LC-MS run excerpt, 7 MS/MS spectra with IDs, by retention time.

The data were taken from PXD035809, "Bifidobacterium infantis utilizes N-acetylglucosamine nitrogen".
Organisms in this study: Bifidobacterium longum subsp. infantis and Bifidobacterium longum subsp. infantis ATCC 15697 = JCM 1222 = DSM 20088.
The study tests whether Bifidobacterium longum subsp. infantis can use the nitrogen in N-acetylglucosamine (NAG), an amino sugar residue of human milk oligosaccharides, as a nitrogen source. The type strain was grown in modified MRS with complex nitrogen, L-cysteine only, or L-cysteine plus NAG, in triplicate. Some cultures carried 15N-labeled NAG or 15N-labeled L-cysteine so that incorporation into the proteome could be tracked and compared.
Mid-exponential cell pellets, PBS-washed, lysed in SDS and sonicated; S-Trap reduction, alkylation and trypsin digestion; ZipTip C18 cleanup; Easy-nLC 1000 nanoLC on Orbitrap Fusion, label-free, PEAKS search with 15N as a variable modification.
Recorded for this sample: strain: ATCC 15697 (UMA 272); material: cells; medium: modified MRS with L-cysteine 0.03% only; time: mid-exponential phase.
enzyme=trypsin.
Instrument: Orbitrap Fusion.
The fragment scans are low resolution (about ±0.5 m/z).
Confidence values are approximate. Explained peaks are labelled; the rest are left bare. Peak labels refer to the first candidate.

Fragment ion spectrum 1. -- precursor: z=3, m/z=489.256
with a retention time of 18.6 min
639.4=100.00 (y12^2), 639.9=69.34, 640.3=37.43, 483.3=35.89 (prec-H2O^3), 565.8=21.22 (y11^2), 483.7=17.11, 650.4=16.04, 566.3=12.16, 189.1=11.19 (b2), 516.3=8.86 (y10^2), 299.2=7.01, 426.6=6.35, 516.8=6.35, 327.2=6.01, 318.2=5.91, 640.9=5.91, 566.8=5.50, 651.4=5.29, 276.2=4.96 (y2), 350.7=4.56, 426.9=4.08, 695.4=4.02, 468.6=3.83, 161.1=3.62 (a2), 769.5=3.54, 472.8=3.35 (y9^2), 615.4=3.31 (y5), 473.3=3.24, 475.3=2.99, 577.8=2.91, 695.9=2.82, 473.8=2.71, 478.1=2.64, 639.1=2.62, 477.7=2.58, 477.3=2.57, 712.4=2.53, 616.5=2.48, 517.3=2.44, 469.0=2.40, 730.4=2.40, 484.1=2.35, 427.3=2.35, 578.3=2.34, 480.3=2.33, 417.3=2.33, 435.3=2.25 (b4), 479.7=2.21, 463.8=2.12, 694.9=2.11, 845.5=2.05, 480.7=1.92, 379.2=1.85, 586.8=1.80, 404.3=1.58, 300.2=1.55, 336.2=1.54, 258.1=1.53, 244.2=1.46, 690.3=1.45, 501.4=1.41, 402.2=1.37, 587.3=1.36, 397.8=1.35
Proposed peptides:
1. STFVSGSGKPLEEK (confident)
Species: Bifidobacterium longum
Order not fixed by the main ion series: S1-T2, G6-K9, P10-E12, E13-K14

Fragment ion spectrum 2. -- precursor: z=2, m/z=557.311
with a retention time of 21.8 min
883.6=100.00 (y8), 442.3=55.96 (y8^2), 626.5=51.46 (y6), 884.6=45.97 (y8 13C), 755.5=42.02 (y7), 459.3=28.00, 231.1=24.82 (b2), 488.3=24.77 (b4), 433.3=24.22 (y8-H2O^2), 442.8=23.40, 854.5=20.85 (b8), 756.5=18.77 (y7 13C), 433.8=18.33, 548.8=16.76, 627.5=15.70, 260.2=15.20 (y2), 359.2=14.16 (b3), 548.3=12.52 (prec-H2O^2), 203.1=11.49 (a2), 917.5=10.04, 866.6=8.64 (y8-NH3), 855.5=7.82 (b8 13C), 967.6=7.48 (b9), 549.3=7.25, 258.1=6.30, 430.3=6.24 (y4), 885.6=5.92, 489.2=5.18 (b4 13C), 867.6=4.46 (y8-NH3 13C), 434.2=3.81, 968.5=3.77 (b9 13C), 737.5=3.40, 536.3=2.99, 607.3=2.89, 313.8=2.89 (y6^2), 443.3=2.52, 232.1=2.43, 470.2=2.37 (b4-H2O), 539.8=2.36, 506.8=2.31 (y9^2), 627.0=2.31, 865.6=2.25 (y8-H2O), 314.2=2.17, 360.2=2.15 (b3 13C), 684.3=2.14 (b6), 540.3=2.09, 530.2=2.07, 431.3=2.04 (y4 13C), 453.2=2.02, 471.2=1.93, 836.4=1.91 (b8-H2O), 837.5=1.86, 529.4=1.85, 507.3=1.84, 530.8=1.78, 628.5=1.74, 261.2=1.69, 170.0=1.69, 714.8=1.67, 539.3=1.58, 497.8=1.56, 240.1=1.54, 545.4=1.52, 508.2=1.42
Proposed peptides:
1. TEQEPVAVLK (confident)
Species: Bifidobacterium longum
Order not fixed by the main ion series: P5-V6, A7-V8

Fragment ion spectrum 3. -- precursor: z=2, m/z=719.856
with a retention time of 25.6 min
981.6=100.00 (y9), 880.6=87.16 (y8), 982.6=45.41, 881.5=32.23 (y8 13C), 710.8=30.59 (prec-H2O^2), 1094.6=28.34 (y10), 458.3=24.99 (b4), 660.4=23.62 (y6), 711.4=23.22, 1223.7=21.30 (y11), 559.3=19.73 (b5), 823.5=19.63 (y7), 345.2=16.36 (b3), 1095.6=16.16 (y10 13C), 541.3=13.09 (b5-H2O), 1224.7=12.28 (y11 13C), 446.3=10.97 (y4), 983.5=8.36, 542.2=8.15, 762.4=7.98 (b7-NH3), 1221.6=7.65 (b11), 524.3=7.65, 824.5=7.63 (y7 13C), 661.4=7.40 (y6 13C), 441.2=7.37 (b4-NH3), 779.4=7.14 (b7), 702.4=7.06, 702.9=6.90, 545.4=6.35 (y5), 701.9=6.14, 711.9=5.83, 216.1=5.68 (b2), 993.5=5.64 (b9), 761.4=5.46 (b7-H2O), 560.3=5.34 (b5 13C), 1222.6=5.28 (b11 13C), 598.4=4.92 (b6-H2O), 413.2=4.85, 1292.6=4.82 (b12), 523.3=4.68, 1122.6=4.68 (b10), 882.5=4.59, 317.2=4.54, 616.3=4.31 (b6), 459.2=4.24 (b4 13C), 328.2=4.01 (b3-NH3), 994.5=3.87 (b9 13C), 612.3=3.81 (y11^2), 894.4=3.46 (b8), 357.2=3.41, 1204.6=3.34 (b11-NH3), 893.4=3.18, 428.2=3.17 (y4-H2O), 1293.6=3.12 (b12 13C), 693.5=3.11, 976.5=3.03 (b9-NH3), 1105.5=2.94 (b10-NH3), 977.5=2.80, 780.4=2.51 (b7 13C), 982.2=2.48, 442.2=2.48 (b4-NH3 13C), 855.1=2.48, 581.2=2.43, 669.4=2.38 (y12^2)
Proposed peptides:
1. TNELTGYDVEVAK (confident)
Species: Bifidobacterium longum
Order not fixed by the main ion series: none

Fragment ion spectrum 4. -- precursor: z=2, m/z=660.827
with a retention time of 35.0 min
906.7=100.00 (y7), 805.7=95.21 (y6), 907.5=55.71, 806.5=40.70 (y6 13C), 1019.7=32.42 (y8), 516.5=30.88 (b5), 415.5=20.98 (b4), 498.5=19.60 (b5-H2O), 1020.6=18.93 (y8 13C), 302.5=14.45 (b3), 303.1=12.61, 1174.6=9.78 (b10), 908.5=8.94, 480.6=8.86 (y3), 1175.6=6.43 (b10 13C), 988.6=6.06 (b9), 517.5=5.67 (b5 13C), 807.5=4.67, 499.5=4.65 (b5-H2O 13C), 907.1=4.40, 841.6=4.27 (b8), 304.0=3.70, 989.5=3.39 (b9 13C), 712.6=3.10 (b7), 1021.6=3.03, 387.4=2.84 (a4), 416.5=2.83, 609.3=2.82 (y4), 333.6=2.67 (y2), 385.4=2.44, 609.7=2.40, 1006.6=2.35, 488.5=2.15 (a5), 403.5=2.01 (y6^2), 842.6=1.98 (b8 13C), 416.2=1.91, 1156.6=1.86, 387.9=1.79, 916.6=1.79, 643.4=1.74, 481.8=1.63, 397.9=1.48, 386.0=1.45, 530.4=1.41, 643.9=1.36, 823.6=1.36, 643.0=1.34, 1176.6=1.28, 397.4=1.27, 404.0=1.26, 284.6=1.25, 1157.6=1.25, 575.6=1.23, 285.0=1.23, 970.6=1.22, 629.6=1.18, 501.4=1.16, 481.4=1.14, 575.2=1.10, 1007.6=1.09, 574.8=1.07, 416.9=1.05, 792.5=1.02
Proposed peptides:
1. DGEITPVEFWK (confident)
Species: Bifidobacterium longum
Order not fixed by the main ion series: D1-E3, P6-V7

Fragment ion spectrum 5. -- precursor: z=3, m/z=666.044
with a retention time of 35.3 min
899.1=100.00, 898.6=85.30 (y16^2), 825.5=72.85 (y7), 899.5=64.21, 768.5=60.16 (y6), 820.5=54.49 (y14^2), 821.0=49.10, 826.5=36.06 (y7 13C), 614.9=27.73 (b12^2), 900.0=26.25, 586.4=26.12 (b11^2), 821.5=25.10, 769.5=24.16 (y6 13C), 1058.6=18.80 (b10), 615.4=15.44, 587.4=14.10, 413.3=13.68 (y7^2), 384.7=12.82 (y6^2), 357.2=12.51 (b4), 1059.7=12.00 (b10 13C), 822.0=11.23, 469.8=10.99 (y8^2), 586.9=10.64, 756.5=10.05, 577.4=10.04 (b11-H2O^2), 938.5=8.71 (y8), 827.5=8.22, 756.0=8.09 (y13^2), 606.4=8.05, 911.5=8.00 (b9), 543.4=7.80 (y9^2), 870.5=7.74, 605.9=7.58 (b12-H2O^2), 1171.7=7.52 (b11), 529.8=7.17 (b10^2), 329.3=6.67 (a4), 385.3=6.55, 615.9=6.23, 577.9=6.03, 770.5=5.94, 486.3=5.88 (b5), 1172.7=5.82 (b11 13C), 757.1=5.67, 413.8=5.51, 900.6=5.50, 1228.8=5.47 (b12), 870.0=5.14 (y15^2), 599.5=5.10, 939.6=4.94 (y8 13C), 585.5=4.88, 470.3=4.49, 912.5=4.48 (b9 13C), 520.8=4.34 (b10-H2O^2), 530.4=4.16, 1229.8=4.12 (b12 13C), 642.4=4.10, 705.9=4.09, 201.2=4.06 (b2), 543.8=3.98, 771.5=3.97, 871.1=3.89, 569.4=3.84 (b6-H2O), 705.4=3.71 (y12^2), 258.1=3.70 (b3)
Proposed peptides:
1. SLGVETKPVFIGPYTFLK (confident)
Species: Bifidobacterium longum
Order not fixed by the main ion series: S1-L2, K7-V9, P13-K18

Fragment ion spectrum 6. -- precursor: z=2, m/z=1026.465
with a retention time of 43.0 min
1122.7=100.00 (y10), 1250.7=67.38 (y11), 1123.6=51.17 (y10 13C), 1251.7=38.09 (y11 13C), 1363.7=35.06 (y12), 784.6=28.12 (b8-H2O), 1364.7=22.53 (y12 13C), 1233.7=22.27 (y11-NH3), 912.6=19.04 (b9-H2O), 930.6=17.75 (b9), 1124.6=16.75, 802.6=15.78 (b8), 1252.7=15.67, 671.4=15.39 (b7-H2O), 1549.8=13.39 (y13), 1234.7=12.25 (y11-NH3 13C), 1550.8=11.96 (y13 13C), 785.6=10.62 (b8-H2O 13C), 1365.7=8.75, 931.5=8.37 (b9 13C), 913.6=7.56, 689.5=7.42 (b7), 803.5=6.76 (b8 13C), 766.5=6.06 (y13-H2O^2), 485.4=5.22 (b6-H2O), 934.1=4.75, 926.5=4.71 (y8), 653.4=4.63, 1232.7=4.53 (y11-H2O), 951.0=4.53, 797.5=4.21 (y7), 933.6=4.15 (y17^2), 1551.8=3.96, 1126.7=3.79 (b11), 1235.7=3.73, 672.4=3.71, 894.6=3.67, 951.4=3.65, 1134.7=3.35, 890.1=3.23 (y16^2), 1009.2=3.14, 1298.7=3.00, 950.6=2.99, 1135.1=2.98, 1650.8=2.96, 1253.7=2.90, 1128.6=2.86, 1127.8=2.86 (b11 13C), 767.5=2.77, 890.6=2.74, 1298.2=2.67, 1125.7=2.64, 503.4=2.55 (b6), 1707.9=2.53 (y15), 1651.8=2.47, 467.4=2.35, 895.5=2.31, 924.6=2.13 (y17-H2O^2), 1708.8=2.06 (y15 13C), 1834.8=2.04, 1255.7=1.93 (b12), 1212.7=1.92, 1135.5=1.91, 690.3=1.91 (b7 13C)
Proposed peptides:
1. DASAGTWIQPVEDMC[+45.9877]LAAK (fairly confident)
Species: Bifidobacterium longum

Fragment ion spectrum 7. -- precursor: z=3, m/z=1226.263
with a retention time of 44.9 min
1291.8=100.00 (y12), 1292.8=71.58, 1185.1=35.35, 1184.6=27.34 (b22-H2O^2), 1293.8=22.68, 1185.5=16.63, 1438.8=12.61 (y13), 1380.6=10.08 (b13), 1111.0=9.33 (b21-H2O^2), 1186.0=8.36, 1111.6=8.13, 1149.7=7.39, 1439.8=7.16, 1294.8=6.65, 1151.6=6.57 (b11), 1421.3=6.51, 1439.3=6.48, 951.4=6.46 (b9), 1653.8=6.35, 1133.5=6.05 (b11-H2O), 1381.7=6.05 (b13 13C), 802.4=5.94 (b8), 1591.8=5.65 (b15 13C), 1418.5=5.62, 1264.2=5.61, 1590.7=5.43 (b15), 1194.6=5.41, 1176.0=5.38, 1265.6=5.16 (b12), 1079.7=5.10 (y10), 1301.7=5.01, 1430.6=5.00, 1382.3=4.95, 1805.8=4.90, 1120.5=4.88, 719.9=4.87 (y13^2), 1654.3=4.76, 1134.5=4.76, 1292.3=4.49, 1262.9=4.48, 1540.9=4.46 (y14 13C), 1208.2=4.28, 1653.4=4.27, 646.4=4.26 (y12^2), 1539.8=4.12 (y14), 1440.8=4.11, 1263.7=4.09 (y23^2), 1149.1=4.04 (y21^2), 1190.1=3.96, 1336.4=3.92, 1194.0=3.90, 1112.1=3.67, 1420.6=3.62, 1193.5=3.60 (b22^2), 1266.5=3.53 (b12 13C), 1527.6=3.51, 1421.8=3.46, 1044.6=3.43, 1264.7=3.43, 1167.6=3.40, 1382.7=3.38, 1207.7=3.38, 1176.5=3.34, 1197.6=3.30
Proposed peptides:
1. NVTTGDTLC[+45.9877]SINDPITLDSMTFPDPVIQVAVEPK (fairly confident)
Species: Bifidobacterium longum